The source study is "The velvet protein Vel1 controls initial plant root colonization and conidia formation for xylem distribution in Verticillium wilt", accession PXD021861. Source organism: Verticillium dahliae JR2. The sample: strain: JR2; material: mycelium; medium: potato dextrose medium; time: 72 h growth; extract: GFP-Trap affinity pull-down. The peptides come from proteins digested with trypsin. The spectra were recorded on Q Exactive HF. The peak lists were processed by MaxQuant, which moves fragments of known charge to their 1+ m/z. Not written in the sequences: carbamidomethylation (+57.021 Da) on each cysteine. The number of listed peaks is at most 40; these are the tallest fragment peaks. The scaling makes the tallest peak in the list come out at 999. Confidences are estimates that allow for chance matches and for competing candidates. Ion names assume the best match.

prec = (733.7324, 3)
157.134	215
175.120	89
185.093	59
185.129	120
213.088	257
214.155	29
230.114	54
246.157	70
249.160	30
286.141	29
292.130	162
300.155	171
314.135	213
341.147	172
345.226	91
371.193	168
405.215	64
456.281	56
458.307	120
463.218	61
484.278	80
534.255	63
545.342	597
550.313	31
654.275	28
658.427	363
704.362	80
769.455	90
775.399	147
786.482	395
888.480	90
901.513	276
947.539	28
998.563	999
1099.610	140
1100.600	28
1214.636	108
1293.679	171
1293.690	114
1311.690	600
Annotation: 157.134 = a2; 175.120 = y1; 185.093 = int. PD-CO; 185.129 = b2; 213.088 = int. PD; 246.157 = y2; 292.130 = int. YQ; 300.155 = int. IAD; 314.135 = int. PDT; 341.147 = int. PDQ; 345.226 = y3; 371.193 = b4; 405.215 = int. LYQ; 456.281 = a5; 458.307 = y4; 463.218 = int. ADLY; 484.278 = b5; 545.342 = y5; 550.313 = y10^2; 654.275 = int. PDTPDQ; 658.427 = y6; 769.455 = y7-NH3; 775.399 = b7; 786.482 = y7; 888.480 = b8; 901.513 = y8; 998.563 = y9; 1099.610 = y10; 1214.636 = y11; 1293.679 = y12-H2O; 1311.690 = y12
Ranked matches:
- AIADLYQLPDTPDQLSLVAR | 90%
Molecular formula: C98H159N25O32
Calculated mass: 2198.1583 Da
Explained intensity: 93%
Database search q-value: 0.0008
Order not shown by the fragments: A1-I2, A3-D4, Y6-Q7